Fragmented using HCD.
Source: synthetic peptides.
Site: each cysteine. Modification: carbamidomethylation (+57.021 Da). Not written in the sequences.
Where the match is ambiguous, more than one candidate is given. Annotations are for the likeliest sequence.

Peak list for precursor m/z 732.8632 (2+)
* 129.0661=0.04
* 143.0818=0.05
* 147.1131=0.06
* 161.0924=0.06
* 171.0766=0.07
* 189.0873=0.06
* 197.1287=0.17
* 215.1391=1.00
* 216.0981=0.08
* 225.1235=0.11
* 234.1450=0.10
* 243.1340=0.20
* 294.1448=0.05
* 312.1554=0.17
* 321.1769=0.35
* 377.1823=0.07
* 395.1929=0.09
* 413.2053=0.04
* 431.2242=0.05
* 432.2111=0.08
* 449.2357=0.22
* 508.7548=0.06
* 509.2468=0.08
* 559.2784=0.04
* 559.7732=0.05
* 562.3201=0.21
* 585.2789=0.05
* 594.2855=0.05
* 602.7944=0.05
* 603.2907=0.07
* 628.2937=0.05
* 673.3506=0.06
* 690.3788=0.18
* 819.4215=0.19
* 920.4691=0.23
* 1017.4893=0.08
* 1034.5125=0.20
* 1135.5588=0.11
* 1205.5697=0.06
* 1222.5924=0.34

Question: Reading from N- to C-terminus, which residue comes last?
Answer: K, that is, lysine.

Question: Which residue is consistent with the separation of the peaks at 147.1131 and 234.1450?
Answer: The gap is 87.0319, which matches serine (S), residue mass 87.0320.

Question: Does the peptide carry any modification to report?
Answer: No reportable modification.

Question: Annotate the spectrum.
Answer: y(1) +K at 147.1131; y(2) +S at 234.1450; y(3) +S at 321.1769; y(4) +Q at 449.2357; y(5) +L at 562.3201; y(6) +Q at 690.3788; y(7) +E at 819.4215; y(8) +T at 920.4691; y(9) +N at 1034.5125; y(10) +T at 1135.5588; y(11) +S at 1222.5924; b(2) +EI at 243.1340; y(4)-H2O at 431.2242; y(4)-NH3 at 432.2111; y(6)-NH3 at 673.3506; y(9)-NH3 at 1017.4893; y(9)-H2O 2+ at 508.7548; y(9)-NH3 2+ at 509.2468; y(10)-H2O 2+ at 559.2784; y(10)-NH3 2+ at 559.7732; y(11)-NH3 at 1205.5697; y(11)-H2O 2+ at 602.7944; y(11)-NH3 2+ at 603.2907; b(2)-H2O at 225.1235; b(3)-H2O at 312.1554; b(4)-H2O at 413.2053; b(6)-H2O at 628.2937; a(2) at 215.1391; int ST-CO at 161.0924; int ST-H2O at 171.0766; int ST at 189.0873; int TN at 216.0981

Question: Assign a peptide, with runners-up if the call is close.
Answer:
1. EISTNTEQLQSSK	confident, 99%

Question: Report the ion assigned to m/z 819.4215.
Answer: It is y(7) at m/z 819.4215: the last 7 residues (EQLQSSK), charge 1+.